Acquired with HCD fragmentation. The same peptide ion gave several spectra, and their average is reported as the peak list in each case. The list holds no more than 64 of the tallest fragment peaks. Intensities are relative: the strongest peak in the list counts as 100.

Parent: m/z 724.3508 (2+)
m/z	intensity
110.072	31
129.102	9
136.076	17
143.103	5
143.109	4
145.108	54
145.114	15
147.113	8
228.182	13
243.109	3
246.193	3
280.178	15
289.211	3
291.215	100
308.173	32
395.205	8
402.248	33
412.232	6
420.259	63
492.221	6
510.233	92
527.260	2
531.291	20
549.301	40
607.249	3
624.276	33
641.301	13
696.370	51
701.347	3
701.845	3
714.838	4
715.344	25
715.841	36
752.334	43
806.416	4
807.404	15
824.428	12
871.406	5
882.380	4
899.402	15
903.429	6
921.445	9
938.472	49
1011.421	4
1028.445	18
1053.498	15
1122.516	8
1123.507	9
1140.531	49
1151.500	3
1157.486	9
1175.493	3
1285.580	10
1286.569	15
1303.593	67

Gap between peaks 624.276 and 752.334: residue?
Delta = 128.058; match: glutamine (Q) (residue mass 128.059).

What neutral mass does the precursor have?
Mass (neutral) 1446.687 Da, computed as (m/z − 1.00728) × 2.

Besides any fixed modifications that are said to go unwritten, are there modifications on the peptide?
Yes, report an iTRAQ 4-plex tag on the N-terminus and an iTRAQ 4-plex tag on K9.

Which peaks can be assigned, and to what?
291.22	y1 +K(+144.10)
420.26	y2 +E
549.30	y3 +E
696.37	y4 +F
824.43	y5 +Q
938.47	y6 +N
1053.50	y7 +D
1140.53	y8 +S
308.17	b1 +(+144.10)-Y
395.21	b2 +S
510.23	b3 +D
624.28	b4 +N
752.33	b5 +Q
899.40	b6 +F
1028.45	b7 +E
1157.49	b8 +E
402.25	y2-H2O
531.29	y3-H2O
806.42	y5-H2O
807.40	y5-NH3
921.45	y6-NH3
1122.52	y8-H2O
1123.51	y8-NH3
492.22	b3-H2O
607.25	b4-NH3
882.38	b6-NH3
1011.42	b7-NH3
280.18	a1
871.41	a6
715.34	p-H2O(2+)
715.84	p-NH3(2+)
243.11	int(NQ)
136.08	Y immonium
145.11	whole tag

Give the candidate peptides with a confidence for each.
(+144.10)-YSDNQFEEK(+144.10) - secure

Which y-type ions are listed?
y1, y2, y3, y4, y5, y6, y7 and y8.

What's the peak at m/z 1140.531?
The identity of the m/z 1140.531 peak is y8: the last 8 residues (SDNQFEEK), charge 1+.

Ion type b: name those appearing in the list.
b1, b2, b3, b4, b5, b6, b7 and b8.